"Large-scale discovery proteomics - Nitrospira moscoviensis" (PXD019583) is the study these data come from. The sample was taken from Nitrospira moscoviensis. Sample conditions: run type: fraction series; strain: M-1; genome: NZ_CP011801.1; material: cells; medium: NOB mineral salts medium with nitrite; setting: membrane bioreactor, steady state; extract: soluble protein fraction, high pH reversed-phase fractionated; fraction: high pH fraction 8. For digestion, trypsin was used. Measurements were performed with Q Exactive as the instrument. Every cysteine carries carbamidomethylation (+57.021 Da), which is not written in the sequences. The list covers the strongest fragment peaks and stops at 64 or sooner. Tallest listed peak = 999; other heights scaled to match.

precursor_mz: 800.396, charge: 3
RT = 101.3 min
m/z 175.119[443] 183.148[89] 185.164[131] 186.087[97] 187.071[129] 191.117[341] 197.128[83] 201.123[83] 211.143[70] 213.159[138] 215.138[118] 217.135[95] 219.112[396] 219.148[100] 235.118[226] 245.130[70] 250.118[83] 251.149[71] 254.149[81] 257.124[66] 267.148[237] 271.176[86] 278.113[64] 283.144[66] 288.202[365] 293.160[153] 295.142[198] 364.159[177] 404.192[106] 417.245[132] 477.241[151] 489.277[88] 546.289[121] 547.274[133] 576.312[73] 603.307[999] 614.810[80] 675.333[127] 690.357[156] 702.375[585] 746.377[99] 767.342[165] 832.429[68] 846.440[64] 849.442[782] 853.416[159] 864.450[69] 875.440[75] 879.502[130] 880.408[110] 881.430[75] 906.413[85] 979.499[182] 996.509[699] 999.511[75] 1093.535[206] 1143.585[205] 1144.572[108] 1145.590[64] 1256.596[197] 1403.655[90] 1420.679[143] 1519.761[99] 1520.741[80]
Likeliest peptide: FAGQPEHIVNYFFFVGEELR
Probability correct: 99%
Competing matches: none
Molecular formula: C115H159N27O30
Calculated monoisotopic mass: 2398.1746 Da
Intensity explained: 75%
Backbone bonds with an ion: 15 of 19
Protein's organism: Nitrospira moscoviensis
Residues the ladder does not order: F1-A2, G3-Q4, P5-H7
Fragment matches: 175.119: y1, 185.164: int. IV-CO, 186.087: int. GQ, 187.071: int. GE, 191.117: a2, 213.159: int. IV, 219.112: b2, 250.118: int. NY-CO, 251.149: int. HI, 257.124: int. AGQ, 267.148: int. FF-CO, 271.176: y2-NH3, 278.113: int. NY, 288.202: y2, 295.142: int. FF, 364.159: int. PEH, 404.192: b4, 417.245: y3, 477.241: int. PEHI, 546.289: y4, 547.274: b10^2, 576.312: int. PEHIV, 603.307: y5, 690.357: int. PEHIVN, 702.375: y6, 767.342: b7, 832.429: y7-NH3, 849.442: y7, 979.499: b9, 996.509: y8, 1093.535: b10, 1143.585: y9, 1256.596: b11, 1403.655: b12, 1420.679: y11, 1519.761: y12